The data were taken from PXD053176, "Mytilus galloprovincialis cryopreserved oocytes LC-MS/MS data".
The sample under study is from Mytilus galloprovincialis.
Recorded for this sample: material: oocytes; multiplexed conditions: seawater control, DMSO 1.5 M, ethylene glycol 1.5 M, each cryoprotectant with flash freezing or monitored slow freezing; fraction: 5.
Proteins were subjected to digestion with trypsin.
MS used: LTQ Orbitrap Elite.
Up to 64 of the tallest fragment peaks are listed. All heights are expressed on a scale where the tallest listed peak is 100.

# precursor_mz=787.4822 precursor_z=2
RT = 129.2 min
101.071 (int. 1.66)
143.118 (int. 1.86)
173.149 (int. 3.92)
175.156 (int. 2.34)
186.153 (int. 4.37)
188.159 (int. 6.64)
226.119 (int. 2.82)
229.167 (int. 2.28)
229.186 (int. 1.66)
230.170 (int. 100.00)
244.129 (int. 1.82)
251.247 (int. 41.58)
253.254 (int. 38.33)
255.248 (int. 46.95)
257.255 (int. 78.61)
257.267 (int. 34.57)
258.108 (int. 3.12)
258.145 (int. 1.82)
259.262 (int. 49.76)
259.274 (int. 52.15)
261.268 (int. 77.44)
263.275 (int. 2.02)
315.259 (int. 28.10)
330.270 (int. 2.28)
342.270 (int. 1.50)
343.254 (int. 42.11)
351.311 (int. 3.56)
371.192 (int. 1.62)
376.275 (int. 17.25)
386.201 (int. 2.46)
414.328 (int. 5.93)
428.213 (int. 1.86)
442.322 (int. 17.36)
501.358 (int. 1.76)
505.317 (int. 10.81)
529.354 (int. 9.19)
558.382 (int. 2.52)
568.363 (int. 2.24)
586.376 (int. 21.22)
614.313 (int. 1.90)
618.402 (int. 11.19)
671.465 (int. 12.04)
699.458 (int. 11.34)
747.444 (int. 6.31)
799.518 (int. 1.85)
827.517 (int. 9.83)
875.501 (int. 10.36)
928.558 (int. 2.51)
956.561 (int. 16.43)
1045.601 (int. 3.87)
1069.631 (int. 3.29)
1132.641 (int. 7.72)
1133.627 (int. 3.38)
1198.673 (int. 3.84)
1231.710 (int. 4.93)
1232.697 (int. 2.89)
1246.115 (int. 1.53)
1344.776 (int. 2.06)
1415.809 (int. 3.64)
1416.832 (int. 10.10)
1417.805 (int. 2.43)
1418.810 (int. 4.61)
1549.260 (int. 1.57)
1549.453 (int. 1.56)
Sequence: DK[TMT6plex]ILQELEK[TMT6plex] (fairly confident)
Precursor mass error: +0.4 ppm
Matched intensity: 27%
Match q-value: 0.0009
Organism: Mytilus galloprovincialis
Neutral mass: 1572.950 Da
Order taken from the database: D1-I3
Peaks accounted for: 101.07 imm Q, 230.17 whole tag, 376.28 y1, 505.32 y2, 558.38 a3, 568.36 b3-H2O, 586.38 b3, 618.40 y3, 671.47 a4, 699.46 b4, 747.44 y4, 799.52 a5, 827.52 b5, 875.50 y5, 956.56 b6